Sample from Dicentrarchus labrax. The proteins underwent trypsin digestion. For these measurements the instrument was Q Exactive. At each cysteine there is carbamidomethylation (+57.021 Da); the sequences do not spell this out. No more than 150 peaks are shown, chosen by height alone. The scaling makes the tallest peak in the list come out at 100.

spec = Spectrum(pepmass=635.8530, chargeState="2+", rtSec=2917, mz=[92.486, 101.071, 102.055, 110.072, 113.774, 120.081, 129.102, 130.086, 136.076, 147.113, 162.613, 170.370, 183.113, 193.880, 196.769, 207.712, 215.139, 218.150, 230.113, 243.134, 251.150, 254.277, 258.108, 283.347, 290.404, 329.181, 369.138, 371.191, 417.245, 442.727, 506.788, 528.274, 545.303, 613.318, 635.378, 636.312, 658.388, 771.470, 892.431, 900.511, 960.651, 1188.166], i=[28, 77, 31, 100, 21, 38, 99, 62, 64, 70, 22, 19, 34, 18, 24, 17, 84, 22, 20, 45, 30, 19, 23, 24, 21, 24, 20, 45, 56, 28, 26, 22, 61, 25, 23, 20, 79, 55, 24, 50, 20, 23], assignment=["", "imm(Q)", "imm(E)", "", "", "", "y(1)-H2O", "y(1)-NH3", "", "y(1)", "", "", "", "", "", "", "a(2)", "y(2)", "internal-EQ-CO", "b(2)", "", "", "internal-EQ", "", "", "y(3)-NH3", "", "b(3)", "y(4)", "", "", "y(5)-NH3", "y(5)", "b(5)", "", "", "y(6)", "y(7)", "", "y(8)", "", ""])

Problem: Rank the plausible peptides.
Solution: LEQELLQAQAK
Match probability: 0.99
Next best: -